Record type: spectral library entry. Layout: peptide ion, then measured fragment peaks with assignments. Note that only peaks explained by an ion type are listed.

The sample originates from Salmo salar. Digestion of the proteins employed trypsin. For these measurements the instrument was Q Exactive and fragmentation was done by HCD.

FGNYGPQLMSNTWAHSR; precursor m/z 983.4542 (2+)
<pre>
101.071: 23.8 immonium Q
110.072: 100.0 immonium H
120.081: 91.4 immonium F
136.076: 34.1 immonium Y
175.119: 38.7 y1
205.097: 33.4 b2
319.140: 61.5 b3
399.210: 46.5 y3
470.246: 53.3 y4
860.398: 25.6 b8-NH3
958.443: 55.5 y8
1089.476: 46.7 y9
1427.679: 29.8 y12
</pre>
Match probability: 0.99

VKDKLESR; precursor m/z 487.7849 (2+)
<pre>
175.119: 23.3 y1
228.172: 23.5 b2
262.150: 39.5 y2
438.253: 77.9 y7++
504.277: 28.1 y4
632.373: 39.5 y5
747.398: 100.0 y6
</pre>
Match probability: 0.99